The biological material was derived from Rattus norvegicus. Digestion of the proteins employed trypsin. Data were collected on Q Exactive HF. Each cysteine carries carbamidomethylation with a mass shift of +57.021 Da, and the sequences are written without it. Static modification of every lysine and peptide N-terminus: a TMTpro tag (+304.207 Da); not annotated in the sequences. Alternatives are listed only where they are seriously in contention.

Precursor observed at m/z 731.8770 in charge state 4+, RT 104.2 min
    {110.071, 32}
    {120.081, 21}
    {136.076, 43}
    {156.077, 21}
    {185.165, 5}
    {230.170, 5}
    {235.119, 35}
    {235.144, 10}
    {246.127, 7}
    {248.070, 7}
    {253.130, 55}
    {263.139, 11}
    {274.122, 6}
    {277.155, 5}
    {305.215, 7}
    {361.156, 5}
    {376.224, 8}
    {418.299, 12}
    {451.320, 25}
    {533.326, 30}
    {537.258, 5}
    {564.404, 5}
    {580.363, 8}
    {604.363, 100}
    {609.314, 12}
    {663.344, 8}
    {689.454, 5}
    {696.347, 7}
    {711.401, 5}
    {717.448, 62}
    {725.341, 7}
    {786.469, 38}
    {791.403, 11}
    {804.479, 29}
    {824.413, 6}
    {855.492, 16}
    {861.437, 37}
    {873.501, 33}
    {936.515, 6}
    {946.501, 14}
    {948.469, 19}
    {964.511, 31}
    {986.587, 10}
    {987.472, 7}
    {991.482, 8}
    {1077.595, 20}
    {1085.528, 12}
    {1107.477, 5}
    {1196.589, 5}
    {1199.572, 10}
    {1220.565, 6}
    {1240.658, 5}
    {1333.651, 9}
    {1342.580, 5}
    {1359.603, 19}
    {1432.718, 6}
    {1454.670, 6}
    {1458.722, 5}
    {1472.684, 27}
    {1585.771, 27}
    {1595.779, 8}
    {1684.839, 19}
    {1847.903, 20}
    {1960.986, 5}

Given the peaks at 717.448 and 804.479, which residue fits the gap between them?
The separation is 87.031, consistent with serine (S) at residue mass 87.032.

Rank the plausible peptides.
IDALSCLYVILCNHSPQVFHPH (almost certain)

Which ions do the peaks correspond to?
156.077 -> y1, 253.130 -> y2, 537.258 -> y4, 861.437 -> y7, 948.469 -> y8, 1085.528 -> y9, 1199.572 -> y10, 1359.603 -> y11, 1472.684 -> y12, 1585.771 -> y13, 1684.839 -> y14, 1847.903 -> y15, 1960.986 -> y16, 1196.589 -> y20^2+, 418.299 -> b1, 533.326 -> b2, 604.363 -> b3, 717.448 -> b4, 804.479 -> b5, 964.511 -> b6, 1077.595 -> b7, 1240.658 -> b8, 235.119 -> y2-H2O, 1342.580 -> y11-NH3, 1454.670 -> y12-H2O, 786.469 -> b5-H2O, 946.501 -> b6-H2O, 689.454 -> a4, 936.515 -> a6, 235.144 -> YV-CO internal, 246.127 -> CL-CO internal, 248.070 -> SC internal, 263.139 -> YV internal, 274.122 -> CL internal, 277.155 -> LY internal, 361.156 -> LSC internal, 376.224 -> LYV internal, 609.314 -> PQVFH internal, 110.071 -> imm H, 120.081 -> imm F, 136.076 -> imm Y, 305.215 -> whole tag